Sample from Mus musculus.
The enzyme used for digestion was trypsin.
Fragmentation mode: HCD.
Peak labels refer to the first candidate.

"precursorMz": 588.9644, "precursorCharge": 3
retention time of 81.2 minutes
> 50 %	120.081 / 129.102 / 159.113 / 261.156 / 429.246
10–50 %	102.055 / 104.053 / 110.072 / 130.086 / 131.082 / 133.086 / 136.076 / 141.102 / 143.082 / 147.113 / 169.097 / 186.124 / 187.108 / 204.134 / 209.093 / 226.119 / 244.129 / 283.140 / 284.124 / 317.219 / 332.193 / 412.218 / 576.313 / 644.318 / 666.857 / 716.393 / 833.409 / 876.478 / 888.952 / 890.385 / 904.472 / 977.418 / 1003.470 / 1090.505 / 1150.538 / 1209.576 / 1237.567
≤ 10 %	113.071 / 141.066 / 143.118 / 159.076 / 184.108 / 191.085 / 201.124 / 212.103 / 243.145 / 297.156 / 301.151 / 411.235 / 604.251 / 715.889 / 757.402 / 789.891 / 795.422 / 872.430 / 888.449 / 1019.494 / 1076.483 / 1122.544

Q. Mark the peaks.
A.
y1 +K: 147.113
y2 +N: 261.156
y2++: 131.082
y3 +A: 332.193
y4 +P: 429.246
y5 +F: 576.313
y11++: 666.857
y13++ +MD: 789.891
y14++ +S: 833.409
b2 +VS: 187.108
b9: 1076.483
y1-H2O: 129.102
y1-NH3: 130.086
y2-H2O: 243.145
y2-NH3: 244.129
y4-H2O: 411.235
y4-NH3: 412.218
b2-H2O: 169.097
a2: 159.113
int PAN: 283.140
immonium E: 102.055
immonium M: 104.053
immonium F: 120.081

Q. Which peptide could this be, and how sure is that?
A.
#1 VSMDNRLMELFPANK - 0.99